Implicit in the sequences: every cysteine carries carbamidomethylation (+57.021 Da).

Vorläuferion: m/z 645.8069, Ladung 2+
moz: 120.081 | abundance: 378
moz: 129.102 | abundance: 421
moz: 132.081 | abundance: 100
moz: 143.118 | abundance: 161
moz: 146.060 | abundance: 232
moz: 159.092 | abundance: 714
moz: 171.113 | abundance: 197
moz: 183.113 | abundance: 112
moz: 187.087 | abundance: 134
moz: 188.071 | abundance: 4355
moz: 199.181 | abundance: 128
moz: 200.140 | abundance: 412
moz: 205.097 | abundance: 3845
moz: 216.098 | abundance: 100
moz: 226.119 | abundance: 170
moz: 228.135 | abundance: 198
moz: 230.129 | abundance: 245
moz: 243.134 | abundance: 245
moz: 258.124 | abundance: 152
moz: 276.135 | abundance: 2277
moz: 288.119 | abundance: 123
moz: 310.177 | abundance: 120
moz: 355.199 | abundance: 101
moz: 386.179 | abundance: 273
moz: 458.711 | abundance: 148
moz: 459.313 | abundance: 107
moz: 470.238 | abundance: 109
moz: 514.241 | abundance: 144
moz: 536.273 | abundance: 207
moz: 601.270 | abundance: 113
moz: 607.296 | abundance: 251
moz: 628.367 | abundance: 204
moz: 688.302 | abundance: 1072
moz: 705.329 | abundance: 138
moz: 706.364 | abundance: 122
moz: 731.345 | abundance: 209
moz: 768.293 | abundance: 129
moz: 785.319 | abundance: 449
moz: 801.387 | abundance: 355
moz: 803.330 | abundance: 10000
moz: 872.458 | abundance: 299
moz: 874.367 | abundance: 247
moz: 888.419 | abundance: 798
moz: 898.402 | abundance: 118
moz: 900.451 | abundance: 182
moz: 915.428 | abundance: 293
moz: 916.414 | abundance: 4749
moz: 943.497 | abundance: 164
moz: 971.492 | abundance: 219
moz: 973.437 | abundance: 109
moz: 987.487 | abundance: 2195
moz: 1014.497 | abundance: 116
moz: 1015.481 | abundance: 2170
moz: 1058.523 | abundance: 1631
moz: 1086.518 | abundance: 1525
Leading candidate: DGGRQSSDIVAW
Confidence: high
Mods: none
Calculated mass: 1289.6000 Da
Error: -0.6 ppm
Bonds covered: 8 of 11
Organism: Caenorhabditis elegans
Precursor neutral mass: 1289.599 Da
Order taken from the database: D1-R4
Annotated peaks: 205.097 is y1, 276.135 is y2, 386.179 is b4, 514.241 is b5, 601.270 is b6, 688.302 is b7, 803.330 is b8, 916.414 is b9, 458.711 is b9(2+), 1015.481 is b10, 1086.518 is b11, 187.087 is y1-H2O, 258.124 is y2-H2O, 888.419 is y8-NH3, 785.319 is b8-H2O, 898.402 is b9-H2O, 987.487 is a10, 1058.523 is a11, 143.118 is int(VA-CO), 171.113 is int(VA), 216.098 is int(QS), 159.092 is Imm-W

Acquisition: Organism(s): Caenorhabditis elegans. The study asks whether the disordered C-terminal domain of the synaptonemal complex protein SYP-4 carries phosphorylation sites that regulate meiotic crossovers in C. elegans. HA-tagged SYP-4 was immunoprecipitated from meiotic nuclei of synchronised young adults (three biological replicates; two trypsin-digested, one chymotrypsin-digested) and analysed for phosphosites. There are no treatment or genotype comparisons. Sample conditions: strain: syp-4::ha(ie29); gfp::cosa-1(meIs8); genotype: HA-tagged SYP-4, GFP-tagged COSA-1; material: meiotic nuclei from germline; time: young adult (48 hours after L1); medium: peptone-enriched nematode growth medium with E. coli OP50; treatment: bait: anti-HA antibody (SYP-4::HA); extract: anti-HA immunoprecipitation, in-gel digestion. Digestion protease: chymotrypsin.